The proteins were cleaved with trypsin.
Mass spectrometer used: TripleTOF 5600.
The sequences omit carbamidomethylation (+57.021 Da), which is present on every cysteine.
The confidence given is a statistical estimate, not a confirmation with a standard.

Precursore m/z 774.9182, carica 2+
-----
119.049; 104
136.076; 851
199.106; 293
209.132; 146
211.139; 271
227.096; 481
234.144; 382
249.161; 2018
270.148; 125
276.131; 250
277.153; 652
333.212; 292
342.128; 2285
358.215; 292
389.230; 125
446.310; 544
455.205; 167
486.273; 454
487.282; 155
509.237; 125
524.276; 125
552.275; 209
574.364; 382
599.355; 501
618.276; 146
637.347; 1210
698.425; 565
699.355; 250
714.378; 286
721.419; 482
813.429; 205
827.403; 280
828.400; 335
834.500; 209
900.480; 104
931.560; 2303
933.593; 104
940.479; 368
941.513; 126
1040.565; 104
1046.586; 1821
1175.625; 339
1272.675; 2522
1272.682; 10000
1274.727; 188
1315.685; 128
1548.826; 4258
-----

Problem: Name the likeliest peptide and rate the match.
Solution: YLPEDPLFQLVSK
Assignment confidence: secure, 99%

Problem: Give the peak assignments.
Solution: 1272.682 = y11 | 1548.826 = prec | 931.560 = y8 | 342.128 = PED internal | 249.161 = a2 | 1046.586 = y9 | 136.076 = Imm-Y | 277.153 = b2 | 698.425 = PLFQLV internal | 599.355 = PLFQL internal | 721.419 = y6 | 486.273 = PLFQ internal | 234.144 = y2 | 574.364 = y5 | 1175.625 = y10 | 828.400 = b7 | 333.212 = y3 | 276.131 = FQ internal | 834.500 = y7 | 618.276 = b5 | 1315.685 = b11

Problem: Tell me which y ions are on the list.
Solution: y2, y3, y5, y6, y7, y8, y9, y10 and y11.

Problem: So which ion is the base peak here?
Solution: m/z 1272.682 is y11: the last 11 residues (PEDPLFQLVSK), charge 1+.

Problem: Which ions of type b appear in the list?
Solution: b2, b5, b7 and b11.